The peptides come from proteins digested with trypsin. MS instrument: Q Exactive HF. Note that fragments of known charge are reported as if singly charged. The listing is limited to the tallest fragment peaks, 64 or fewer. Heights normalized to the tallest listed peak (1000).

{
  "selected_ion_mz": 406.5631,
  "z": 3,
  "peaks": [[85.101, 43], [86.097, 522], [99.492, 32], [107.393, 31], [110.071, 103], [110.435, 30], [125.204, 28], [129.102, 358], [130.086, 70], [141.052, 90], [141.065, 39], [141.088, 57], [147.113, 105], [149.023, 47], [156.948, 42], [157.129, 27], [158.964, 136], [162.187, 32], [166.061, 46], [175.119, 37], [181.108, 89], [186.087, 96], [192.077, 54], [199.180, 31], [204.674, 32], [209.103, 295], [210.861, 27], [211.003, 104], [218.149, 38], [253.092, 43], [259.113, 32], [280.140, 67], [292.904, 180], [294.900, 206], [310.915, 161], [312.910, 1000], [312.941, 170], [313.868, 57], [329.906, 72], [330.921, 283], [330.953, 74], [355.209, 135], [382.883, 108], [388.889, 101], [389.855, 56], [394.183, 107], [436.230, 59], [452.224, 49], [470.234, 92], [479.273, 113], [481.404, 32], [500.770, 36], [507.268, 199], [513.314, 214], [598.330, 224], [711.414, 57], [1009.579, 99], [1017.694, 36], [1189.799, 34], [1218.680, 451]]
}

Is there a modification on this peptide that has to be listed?
None to report.

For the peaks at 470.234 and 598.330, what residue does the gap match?
They sit 128.096 apart, and that matches lysine (K) (residue mass 128.095).

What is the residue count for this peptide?
Its length is 11 residues.

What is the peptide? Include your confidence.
{"AHANIIKDHAK": 0.99}

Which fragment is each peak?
[(86.097, "imm(L/I)"), (110.071, "imm(H)"), (129.102, "y1-H2O"), (130.086, "y1-NH3"), (147.113, "y1"), (181.108, "a2"), (209.103, "b2"), (218.149, "y2"), (280.140, "b3"), (355.209, "y3"), (382.883, "y10^3+"), (394.183, "b4"), (436.230, "HANI internal"), (452.224, "y4-H2O"), (470.234, "y4"), (479.273, "a5"), (500.770, "b9^2+"), (507.268, "b5"), (598.330, "y5"), (711.414, "y6"), (1009.579, "y9")]